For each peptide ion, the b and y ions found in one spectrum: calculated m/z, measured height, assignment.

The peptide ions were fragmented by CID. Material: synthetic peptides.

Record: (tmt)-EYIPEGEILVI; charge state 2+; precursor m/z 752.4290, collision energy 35
635.360:100 b3
869.498:67 y8
1047.520:67 b7
1160.604:67 b8
1273.688:67 b9

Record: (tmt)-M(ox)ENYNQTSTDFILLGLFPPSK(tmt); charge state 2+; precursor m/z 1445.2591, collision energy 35
463.308:3 y2
506.248:1 b2
560.361:9 y3
620.291:1 b3
657.413:100 y4
783.354:3 b4
804.482:24 y5
897.397:3 b5
917.566:4 y6
974.587:22 y7
1025.456:4 b6
1087.671:8 y8
1126.504:4 b7
1200.755:13 y9
1213.536:2 b8
1313.839:4 y10
1314.583:11 b9
1429.610:3 b10
1460.908:4 y11
1575.935:2 y12
1576.679:5 b11
1676.982:2 y13
1689.763:9 b12
1764.015:2 y14
1802.847:6 b13
1865.062:2 y15
1915.931:7 b14
1972.952:2 b15

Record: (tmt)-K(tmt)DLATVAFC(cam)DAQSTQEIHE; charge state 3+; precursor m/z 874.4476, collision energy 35
285.119:12 y2
294.218:1 b1(2+)
351.731:27 b2(2+)
378.680:1 y6(2+)
398.203:6 y3
408.273:8 b3(2+)
443.792:12 b4(2+)
486.225:2 y8(2+)
494.316:32 b5(2+)
521.744:5 y9(2+)
527.246:6 y4
543.850:46 b6(2+)
579.368:95 b7(2+)
587.428:6 b1
652.903:43 b8(2+)
655.305:6 y5
659.272:4 y11(2+)
702.455:13 b2
732.918:19 b9(2+)
756.352:12 y6
768.325:2 y13(2+)
790.431:100 b10(2+)
815.539:9 b3
817.859:4 y14(2+)
825.950:99 b11(2+)
843.384:45 y7
886.576:5 b4
889.979:56 b12(2+)
933.495:21 b13(2+)
960.444:2 y17(2+)
971.443:7 y8
984.019:13 b14(2+)
987.624:6 b5
1017.957:1 y18(2+)
1042.480:24 y9
1048.048:22 b15(2+)
1086.692:11 b6
1112.570:66 b16(2+)
1157.729:32 b7
1169.112:72 b17(2+)
1304.798:9 b8
1317.538:15 y11
1464.828:13 b9
1535.643:9 y13
1579.855:3 b10
1634.712:1 y14
1650.893:1 b11
1919.880:1 y17

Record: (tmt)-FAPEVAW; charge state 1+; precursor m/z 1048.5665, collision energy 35
377.239:16 b1
448.276:44 b2
545.328:2 b3
601.298:8 y5
672.335:6 y6
674.371:54 b4
773.440:84 b5
844.477:100 b6

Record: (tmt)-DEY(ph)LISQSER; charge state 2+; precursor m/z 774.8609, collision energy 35
303.646:2 y5(2+)
304.162:5 y2
345.197:51 b1
360.188:5 y6(2+)
391.194:19 y3
416.730:3 y7(2+)
474.240:30 b2
519.252:19 y4
602.766:4 y9(2+)
606.284:76 y5
717.269:95 b3
719.368:26 y6
830.353:47 b4
832.452:21 y7
943.438:100 b5
1030.470:12 b6
1075.482:25 y8
1158.528:18 b7
1204.525:24 y9
1245.560:5 b8
1374.603:30 b9

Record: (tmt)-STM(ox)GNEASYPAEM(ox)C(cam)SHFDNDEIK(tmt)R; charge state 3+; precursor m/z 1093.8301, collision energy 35
502.290:60 y6(2+)
701.867:20 y9(2+)
774.503:60 y4
825.399:20 y11(2+)
865.392:20 b6
889.530:20 y5
898.917:40 y12(2+)
963.438:20 y13(2+)
998.956:20 y14(2+)
1003.573:100 y6
1007.911:20 b16(2+)
1023.461:40 b8
1047.483:100 y15(2+)
1129.014:20 y16(2+)
1138.958:40 b18(2+)
1172.530:20 y17(2+)
1186.525:60 b9
1208.049:20 y18(2+)
1253.493:60 b20(2+)
1265.669:20 y8
1318.015:20 b21(2+)
1354.615:20 b11
1358.102:20 y21(2+)
1483.657:40 b12
1553.186:40 b23(2+)

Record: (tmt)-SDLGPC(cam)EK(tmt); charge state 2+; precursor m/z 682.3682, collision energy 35
317.202:7 b1
376.276:25 y1
381.704:1 y4(2+)
432.229:100 b2
505.318:6 y2
545.313:24 b3
602.335:20 b4
665.349:13 y3
762.402:23 y4
819.423:40 y5
859.418:3 b6
932.507:68 y6
988.461:17 b7
1047.534:10 y7

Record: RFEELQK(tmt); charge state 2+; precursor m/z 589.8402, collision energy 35
304.177:15 b2
373.734:5 y4(2+)
376.276:75 y1
402.206:3 b6(2+)
433.219:54 b3
438.255:2 y5(2+)
504.334:31 y2
511.790:43 y6(2+)
562.262:64 b4
617.418:75 y3
675.346:10 b5
746.461:72 y4
803.405:37 b6
875.504:27 y5
1022.572:100 y6

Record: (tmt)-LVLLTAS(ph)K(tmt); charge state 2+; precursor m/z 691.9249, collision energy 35
343.254:26 b1
358.183:1 y4(2+)
376.276:100 y1
414.725:4 y5(2+)
442.323:32 b2
471.267:1 y6(2+)
520.801:2 y7(2+)
543.274:11 y2
555.407:34 b3
614.311:19 y3
668.491:48 b4
715.359:11 y4
769.539:21 b5
828.443:11 y5
840.576:15 b6
941.527:14 y6
1007.574:7 b7
1040.595:12 y7

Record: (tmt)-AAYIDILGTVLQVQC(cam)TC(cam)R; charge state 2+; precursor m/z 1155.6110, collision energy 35
372.244:9 b2
436.197:2 y3
535.308:24 b3
596.228:4 y4
648.392:16 b4
717.863:1 y12(2+)
724.286:11 y5
763.419:100 b5
823.355:13 y6
831.919:2 y14(2+)
876.503:43 b6
951.414:19 y7
969.992:1 y16(2+)
989.587:53 b7
1005.511:1 y17(2+)
1046.608:19 b8
1064.498:33 y8
1163.566:10 y9
1246.724:7 b10
1264.614:14 y10
1321.635:69 y11
1359.808:11 b11
1434.719:37 y12
1487.867:7 b12
1547.803:46 y13
1586.936:7 b13
1662.830:26 y14
1714.994:5 b14
1775.914:11 y15
1938.978:6 y16

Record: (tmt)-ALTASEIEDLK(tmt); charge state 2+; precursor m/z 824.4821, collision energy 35
301.207:18 b1
376.276:19 y1
414.291:18 b2
488.282:5 y6(2+)
489.360:100 y2
515.339:22 b3
586.376:20 b4
604.387:20 y3
673.408:13 b5
674.382:3 y10(2+)
733.429:19 y4
802.451:40 b6
846.513:19 y5
915.535:18 b7
975.556:11 y6
1044.578:21 b8
1062.588:29 y7
1133.625:23 y8
1159.604:92 b9
1234.673:25 y9
1272.688:9 b10
1347.757:13 y10

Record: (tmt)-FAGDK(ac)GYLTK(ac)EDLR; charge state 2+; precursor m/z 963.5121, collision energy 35
288.203:29 y2
377.239:16 b1
403.230:4 y3
448.276:13 b2
505.297:10 b3
532.273:1 y4
540.290:1 y8(2+)
620.324:100 b4
702.378:8 y5
762.401:2 b11(2+)
775.396:2 y13(2+)
790.430:12 b5
803.426:11 y6
819.914:6 b12(2+)
847.451:10 b6
916.510:7 y7
1010.514:16 b7
1079.573:8 y8
1123.599:20 b8
1136.595:14 y9
1224.646:8 b9
1306.700:71 y10
1394.752:5 b10
1421.727:4 y11
1478.749:11 y12
1523.794:5 b11
1549.786:15 y13
1638.821:49 b12
1751.905:4 b13

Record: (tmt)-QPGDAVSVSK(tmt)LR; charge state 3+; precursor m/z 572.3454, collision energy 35
175.119:4 y1
288.203:1 y2
358.229:42 b1
366.750:2 y4(2+)
416.284:2 y5(2+)
459.800:6 y6(2+)
509.335:4 y7(2+)
512.303:1 b3
544.853:100 y8(2+)
602.367:2 y9(2+)
627.330:53 b4
630.877:3 y10(2+)
645.461:2 y3
679.404:88 y11(2+)
698.367:12 b5
714.417:11 b10(2+)
732.493:5 y4
770.959:26 b11(2+)
797.435:5 b6
831.561:2 y5
884.468:3 b7
918.593:6 y6
1017.662:1 y7
1203.726:2 y9
1357.800:2 y11

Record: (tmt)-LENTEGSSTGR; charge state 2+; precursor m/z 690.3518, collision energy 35
232.140:4 y2
333.188:4 y3
343.254:31 b1
420.220:7 y4
454.707:1 y9(2+)
472.297:52 b2
507.252:6 y5
564.274:100 y6
586.340:27 b3
794.364:21 y8
816.430:88 b5
873.452:26 b6
908.407:68 y9
960.484:28 b7
1037.449:55 y10
1047.516:16 b8
1148.563:10 b9
1205.585:22 b10